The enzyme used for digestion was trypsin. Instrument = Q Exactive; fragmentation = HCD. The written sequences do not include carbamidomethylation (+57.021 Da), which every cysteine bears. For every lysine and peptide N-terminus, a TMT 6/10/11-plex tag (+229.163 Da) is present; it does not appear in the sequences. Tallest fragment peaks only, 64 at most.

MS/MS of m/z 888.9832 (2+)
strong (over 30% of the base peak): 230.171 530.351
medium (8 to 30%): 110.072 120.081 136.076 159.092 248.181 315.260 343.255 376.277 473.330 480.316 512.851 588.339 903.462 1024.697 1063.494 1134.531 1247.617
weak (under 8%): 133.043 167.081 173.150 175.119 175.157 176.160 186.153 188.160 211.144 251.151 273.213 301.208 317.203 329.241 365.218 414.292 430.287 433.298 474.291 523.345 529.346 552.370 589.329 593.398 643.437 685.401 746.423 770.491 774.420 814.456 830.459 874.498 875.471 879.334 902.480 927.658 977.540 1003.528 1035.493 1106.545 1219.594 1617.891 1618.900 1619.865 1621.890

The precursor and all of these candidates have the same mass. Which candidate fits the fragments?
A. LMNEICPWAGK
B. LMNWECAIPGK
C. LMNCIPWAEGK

Final answer: B, LMNWECAIPGK. How many b and y ions does each candidate match? 6 for A, 13 for B and 5 for C.

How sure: very high
Ions assigned: 133.04 [imm. C(cam)]; 159.09 [imm. W]; 230.17 [intact tag]; 315.26 [a1+]; 343.26 [b1+]; 376.28 [y1+]; 433.30 [y2+]; 474.29 [b2+]; 530.35 [y3+]; 588.34 [b3+]; 643.44 [y4+]; 746.42 [a4+]; 774.42 [b4+]; 874.50 [y6+]; 875.47 [a5+]; 903.46 [b5+]; 1035.49 [a6+]; 1063.49 [b6+]; 1134.53 [b7+]; 1247.62 [b8+]